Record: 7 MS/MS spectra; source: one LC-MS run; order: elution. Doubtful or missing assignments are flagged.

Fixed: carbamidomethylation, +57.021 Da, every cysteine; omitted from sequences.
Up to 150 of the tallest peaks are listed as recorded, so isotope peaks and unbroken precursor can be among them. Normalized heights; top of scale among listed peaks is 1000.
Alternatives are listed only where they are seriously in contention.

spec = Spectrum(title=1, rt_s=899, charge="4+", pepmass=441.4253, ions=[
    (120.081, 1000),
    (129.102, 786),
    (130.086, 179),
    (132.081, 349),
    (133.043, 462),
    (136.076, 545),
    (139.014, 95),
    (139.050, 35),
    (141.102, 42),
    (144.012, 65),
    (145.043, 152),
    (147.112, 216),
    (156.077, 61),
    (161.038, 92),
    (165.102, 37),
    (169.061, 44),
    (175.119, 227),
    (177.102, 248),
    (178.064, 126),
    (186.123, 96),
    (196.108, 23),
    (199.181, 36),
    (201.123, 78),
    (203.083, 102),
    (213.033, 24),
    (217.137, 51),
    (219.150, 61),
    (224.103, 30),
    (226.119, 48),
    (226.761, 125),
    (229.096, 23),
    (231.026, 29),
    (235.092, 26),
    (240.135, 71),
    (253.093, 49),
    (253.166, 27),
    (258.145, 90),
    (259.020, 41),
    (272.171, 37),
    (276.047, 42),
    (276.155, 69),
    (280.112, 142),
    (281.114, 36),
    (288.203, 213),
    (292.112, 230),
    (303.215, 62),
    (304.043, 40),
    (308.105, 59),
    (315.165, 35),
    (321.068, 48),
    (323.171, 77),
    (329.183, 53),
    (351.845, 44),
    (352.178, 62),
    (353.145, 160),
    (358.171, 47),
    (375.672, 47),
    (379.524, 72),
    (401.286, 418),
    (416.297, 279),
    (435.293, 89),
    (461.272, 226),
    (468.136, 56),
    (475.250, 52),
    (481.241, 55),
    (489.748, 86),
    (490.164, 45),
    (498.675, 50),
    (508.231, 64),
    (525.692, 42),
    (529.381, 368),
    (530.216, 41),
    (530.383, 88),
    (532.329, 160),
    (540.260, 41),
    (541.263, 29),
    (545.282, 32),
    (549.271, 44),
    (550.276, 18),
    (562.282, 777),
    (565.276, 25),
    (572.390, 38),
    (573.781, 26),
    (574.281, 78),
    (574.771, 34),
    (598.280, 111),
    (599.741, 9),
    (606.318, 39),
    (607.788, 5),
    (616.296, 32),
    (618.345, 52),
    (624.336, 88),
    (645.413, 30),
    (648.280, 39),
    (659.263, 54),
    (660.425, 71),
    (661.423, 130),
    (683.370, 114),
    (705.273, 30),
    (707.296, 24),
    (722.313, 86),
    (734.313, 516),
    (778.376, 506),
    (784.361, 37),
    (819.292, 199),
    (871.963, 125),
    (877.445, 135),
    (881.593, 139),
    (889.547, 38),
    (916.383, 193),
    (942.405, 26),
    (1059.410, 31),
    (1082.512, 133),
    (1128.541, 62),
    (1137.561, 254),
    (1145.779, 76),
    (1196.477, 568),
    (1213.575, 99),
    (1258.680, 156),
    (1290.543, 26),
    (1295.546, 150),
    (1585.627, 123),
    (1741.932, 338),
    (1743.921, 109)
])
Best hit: CCFVHDCCYGKVTG
Confidence: very high
Could also be: none
Molecular formula: C72H107N21O23S4 | Backbone bonds with an ion: 9 of 13 | Neutral mass: 1761.672 Da
Peak assignments: Imm-F at 120.081, y10 at 1196.477, Imm-Y at 136.076, a1 at 133.043, y5 at 461.272, b6 at 819.292, y11 at 1295.546, y13-NH3 at 1585.627, y3-H2O at 258.145, y6 at 624.336, y3 at 276.155, b3 at 468.136, b2 at 321.068, b7++ at 490.164, y9++ at 530.216, y6-H2O at 606.318, y11++ at 648.280, y7 at 784.361

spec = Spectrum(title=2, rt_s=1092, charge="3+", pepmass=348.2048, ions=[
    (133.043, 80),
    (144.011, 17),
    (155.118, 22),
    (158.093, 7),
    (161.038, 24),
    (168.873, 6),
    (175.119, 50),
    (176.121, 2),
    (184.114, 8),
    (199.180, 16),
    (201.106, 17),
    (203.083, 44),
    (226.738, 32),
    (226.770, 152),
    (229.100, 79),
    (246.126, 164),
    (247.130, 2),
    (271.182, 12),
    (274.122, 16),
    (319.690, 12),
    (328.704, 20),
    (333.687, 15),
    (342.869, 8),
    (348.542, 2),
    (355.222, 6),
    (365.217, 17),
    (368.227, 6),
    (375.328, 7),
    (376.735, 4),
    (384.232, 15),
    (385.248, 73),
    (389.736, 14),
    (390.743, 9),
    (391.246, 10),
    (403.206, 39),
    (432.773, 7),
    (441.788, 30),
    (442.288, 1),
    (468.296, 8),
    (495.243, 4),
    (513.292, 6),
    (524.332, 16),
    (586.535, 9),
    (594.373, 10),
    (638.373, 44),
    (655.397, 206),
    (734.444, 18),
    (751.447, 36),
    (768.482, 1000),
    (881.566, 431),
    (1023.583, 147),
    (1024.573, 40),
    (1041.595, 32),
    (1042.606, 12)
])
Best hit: CLLNRPLR as its M+1 isotope
Confidence: very high
Could also be: none
Molecular formula: C44H80N16O11S | Backbone bonds with an ion: 5 of 7 | Neutral mass: 1041.593 Da (M+1 peak)
Peak assignments: y6 at 768.482, y7 at 881.566, y5 at 655.397, a2 at 246.126, a1 at 133.043, y1 at 175.119, y5-NH3 at 638.373, parent at 1041.595, b2 at 274.122, y4-NH3 at 524.332, internal LNR at 384.232, y5-NH3++ at 319.690, parent isotope at 1042.606, y4++ at 271.182, y7-NH3++ at 432.773, y1-NH3 at 158.093, y3-NH3 at 368.227, a2 isotope at 247.130, y1 isotope at 176.121

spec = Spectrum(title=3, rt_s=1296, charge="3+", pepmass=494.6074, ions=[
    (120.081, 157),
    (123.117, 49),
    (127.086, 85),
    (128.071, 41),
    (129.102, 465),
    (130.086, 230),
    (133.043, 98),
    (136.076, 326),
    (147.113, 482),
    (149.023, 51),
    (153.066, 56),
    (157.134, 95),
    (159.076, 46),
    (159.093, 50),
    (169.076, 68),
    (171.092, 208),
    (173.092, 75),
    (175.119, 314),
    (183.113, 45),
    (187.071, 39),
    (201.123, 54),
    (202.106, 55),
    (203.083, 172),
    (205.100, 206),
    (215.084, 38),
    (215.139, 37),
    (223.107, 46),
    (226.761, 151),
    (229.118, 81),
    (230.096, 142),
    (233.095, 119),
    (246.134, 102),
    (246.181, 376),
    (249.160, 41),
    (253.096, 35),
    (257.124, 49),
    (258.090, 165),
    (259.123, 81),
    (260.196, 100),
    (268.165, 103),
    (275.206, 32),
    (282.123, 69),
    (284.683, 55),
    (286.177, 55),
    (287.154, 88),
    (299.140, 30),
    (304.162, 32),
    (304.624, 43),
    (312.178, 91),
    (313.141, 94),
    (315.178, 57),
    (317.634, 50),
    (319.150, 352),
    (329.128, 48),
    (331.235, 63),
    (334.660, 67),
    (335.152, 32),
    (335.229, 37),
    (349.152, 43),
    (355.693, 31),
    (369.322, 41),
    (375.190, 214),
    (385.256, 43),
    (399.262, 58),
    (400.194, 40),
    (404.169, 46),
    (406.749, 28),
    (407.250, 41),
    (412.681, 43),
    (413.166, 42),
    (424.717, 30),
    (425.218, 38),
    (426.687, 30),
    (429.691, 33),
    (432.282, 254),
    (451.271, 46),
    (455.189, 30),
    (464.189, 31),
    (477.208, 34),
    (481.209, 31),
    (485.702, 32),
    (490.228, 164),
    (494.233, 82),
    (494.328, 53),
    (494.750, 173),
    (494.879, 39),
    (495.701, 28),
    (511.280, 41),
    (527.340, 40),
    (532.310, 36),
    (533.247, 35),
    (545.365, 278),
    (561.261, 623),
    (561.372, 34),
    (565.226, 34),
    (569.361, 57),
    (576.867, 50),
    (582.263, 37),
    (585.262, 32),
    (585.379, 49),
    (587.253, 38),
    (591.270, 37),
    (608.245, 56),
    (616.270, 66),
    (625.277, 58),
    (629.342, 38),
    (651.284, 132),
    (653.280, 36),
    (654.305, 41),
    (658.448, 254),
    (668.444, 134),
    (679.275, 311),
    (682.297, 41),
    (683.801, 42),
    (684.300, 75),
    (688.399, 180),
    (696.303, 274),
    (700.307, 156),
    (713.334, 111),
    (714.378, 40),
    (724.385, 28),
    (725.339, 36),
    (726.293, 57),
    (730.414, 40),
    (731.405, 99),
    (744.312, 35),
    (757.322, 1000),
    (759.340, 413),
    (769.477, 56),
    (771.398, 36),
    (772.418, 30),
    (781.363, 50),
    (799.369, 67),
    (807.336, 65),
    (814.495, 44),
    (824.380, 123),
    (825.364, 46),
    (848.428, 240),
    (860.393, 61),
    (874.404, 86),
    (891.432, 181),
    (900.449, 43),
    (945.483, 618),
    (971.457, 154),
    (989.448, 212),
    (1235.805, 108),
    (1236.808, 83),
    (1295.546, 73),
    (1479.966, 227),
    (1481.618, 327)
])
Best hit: (+43.01)-KSHDNAQLLTAIK
Confidence: moderate
Could also be: K(+43.01)SHDNAQLLTAIK, very low
Neutral mass: 1480.800 Da
Peak assignments for the leading candidate: y1 at 147.113, y1-H2O at 129.102, b6-NH3 at 679.275, y5 at 545.365, b6 at 696.303, y4 at 432.282, y6 at 658.448, y1-NH3 at 130.086, b7 at 824.380, y2 at 260.196, b5++ at 313.141, b7-NH3 at 807.336, y3 at 331.235, b5 at 625.277, y7-NH3 at 769.477, b5-NH3 at 608.245, b7-NH3++ at 404.169, b7++ at 412.681, b5-NH3++ at 304.624

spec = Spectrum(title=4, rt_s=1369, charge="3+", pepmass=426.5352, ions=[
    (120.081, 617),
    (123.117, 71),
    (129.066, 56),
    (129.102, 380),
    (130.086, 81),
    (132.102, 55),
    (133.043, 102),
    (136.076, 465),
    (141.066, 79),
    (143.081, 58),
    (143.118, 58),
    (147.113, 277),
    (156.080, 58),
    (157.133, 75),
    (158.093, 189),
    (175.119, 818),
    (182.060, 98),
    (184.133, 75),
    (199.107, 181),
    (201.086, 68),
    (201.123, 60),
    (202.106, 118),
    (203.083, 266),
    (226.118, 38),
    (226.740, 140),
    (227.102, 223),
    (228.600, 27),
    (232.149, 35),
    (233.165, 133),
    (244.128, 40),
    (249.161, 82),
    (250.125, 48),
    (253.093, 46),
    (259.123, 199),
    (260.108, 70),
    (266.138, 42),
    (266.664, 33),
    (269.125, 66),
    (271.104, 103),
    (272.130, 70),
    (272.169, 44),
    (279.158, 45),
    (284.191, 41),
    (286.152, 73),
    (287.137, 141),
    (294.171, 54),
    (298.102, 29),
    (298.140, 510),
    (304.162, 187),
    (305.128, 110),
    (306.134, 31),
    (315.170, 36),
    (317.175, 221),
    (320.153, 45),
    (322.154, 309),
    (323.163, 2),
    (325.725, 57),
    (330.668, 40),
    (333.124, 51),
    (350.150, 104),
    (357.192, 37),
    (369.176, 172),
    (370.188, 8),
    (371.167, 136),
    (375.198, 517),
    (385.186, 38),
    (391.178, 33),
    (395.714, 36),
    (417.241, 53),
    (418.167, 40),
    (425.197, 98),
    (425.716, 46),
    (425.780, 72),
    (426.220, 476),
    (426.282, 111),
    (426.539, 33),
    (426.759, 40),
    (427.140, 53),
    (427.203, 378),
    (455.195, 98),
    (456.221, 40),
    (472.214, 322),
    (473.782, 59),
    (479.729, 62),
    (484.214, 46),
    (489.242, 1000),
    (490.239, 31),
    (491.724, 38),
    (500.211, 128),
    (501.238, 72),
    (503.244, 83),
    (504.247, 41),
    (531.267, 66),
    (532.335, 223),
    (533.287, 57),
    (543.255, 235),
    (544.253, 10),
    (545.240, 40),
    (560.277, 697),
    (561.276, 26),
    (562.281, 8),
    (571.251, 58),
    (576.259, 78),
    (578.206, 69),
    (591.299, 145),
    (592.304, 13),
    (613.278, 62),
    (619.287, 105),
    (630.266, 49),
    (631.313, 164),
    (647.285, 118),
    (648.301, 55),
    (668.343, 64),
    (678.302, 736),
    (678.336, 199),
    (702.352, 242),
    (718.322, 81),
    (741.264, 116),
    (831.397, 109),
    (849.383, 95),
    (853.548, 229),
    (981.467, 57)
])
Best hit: WYPEAAANAER
Confidence: very high
Could also be: none
Molecular formula: C57H80N16O18 | Backbone bonds with an ion: 9 of 10 | Neutral mass: 1276.584 Da
Peak assignments: y4 at 489.242, y1 at 175.119, y5 at 560.277, y3 at 375.198, internal PEA at 298.140, Imm-Y at 136.076, y4-NH3 at 472.214, a2 at 322.154, y7 at 702.352, y5-NH3 at 543.255, y1-NH3 at 158.093, y2 at 304.162, internal PEAA at 369.176, y6 at 631.313, y2-NH3 at 287.137, b5 at 647.285, y8 at 831.397, a5 at 619.287, b2 at 350.150, b6 at 718.322, y2-H2O at 286.152, y5-NH3++ at 272.130, y3-H2O at 357.192, y5 isotope at 561.276, y5-NH3 isotope at 544.253, y5 2nd isotope at 562.281

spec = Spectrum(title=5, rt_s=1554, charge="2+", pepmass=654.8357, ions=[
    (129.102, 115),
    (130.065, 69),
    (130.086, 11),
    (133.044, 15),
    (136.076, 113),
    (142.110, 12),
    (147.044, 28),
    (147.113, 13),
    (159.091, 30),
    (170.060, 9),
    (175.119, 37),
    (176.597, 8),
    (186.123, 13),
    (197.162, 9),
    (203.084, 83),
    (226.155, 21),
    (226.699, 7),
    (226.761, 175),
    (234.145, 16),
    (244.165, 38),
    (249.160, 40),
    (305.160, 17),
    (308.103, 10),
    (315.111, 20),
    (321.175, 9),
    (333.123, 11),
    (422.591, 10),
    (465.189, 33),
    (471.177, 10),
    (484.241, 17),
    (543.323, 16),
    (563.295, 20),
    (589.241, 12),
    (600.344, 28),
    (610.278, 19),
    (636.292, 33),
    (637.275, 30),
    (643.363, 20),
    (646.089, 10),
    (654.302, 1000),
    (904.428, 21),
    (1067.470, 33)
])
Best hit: KLYCFLYSSK
Confidence: high
Could also be: none
Molecular formula: C62H93N13O16S | Backbone bonds with an ion: 6 of 9 | Neutral mass: 1307.657 Da
Peak assignments: y1-H2O at 129.102, Imm-Y at 136.076, y8 at 1067.470, y7 at 904.428, y4 at 484.241, y2 at 234.145, Imm-C(cam) at 133.044, y1 at 147.113, y1-NH3 at 130.086, y3 at 321.175

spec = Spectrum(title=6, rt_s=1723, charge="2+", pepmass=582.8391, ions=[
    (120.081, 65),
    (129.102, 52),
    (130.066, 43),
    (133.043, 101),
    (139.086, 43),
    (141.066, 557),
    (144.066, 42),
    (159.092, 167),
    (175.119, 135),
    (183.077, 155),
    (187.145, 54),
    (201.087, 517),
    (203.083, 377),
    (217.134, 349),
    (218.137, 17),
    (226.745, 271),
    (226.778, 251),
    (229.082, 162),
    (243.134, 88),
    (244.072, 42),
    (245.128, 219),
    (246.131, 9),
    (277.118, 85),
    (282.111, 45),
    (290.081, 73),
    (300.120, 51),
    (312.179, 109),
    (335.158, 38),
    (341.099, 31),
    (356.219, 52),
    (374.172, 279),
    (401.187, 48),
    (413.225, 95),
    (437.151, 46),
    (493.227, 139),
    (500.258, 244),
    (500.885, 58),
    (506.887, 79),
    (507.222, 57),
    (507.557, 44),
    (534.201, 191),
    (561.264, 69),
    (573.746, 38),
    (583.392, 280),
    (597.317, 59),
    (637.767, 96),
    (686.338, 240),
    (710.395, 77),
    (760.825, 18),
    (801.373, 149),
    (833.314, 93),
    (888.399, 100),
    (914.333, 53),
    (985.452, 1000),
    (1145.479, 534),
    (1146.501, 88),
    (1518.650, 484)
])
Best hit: IELVIVADHR
Confidence: moderate
Could also be: none
Neutral mass: 1163.664 Da
Peak assignments: y1 at 175.119, y2 at 312.179, b2 at 243.134, y6 at 710.395, y5 at 597.317, b3 at 356.219

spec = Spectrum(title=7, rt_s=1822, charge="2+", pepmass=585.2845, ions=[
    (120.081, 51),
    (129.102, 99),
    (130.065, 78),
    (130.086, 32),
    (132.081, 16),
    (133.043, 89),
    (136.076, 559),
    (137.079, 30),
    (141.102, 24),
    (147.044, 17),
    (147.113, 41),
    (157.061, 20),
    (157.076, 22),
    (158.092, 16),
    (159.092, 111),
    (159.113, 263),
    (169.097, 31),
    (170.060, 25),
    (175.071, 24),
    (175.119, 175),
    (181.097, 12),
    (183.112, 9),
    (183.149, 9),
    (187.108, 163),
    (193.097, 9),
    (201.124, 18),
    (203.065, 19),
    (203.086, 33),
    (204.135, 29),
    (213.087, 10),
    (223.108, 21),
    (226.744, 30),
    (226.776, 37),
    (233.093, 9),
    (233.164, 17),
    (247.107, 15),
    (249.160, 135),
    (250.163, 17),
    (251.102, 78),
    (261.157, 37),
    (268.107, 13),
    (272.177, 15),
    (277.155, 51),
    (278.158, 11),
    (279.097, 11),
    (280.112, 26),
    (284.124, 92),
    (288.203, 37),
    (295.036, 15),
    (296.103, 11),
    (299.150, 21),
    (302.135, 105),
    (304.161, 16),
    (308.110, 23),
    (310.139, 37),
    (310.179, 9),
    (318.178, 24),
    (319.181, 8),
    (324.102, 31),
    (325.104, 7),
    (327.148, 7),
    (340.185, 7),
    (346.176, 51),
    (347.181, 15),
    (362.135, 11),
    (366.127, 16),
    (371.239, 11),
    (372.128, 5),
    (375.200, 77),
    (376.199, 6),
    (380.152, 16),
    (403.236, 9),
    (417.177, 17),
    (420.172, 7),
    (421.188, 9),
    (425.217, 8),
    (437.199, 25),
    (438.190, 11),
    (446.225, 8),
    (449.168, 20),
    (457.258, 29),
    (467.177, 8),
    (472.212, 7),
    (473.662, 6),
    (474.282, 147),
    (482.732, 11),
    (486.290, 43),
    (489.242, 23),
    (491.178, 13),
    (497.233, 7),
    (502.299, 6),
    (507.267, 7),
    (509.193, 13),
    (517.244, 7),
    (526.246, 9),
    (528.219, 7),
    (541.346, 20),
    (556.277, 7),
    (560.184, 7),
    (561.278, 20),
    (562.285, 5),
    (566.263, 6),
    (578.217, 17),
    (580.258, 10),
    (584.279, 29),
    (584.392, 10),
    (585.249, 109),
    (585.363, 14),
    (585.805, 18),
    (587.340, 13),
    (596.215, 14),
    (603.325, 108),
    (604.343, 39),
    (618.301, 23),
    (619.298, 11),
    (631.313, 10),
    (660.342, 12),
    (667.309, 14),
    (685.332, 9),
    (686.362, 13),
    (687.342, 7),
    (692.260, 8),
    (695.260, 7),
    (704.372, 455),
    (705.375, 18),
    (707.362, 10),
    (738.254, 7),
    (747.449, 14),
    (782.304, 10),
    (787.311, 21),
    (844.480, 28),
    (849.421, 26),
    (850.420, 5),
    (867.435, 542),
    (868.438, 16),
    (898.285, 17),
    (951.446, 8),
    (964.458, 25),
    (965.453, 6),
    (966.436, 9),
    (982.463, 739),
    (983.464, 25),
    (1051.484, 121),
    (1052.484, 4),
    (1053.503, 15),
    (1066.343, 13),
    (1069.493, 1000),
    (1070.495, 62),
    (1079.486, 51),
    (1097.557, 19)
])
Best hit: VSDYTEWIR as its M+1 isotope
Confidence: very high
Could also be: none
Molecular formula: C53H77N13O17 | Backbone bonds with an ion: 8 of 8 | Neutral mass: 1168.554 Da (M+1 peak)
Peak assignments: y8 at 1069.493, y7 at 982.463, Imm-Y at 136.076, y6 at 867.435, y5 at 704.372, a2 at 159.113, y1 at 175.119, b2 at 187.108, y3 at 474.282, y8-H2O at 1051.484, Imm-W at 159.092, y4 at 603.325, b3 at 302.135, b3-H2O at 284.124, internal DY-CO at 251.102, y8 isotope at 1070.495, y2 at 288.203, b2-H2O at 169.097, Imm-Y isotope at 137.079, y3-NH3 at 457.258, y6-H2O at 849.421, y7-H2O at 964.458, y7 isotope at 983.464, internal SD-CO at 175.071, internal SD at 203.065, y5 isotope at 705.375, internal TEW at 417.177, y6 isotope at 868.438, y1-NH3 at 158.092, internal SDY at 366.127, y5-H2O at 686.362, y7-H2O++ at 482.732, internal DY at 279.097, y8-H2O++ at 526.246, y6-H2O++ at 425.217, internal SDYT at 467.177, y5-NH3 at 687.342, y7-H2O isotope at 965.453, y6-H2O isotope at 850.420, y8-H2O isotope at 1052.484

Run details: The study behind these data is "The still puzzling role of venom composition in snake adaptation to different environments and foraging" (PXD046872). The sample: material: venom (pooled per species); extract: in-solution tryptic digest (FASP); setting: wild-caught, Amazon rainforest. Proteins were digested with trypsin. Mass spectrometer used: Orbitrap Exploris 480.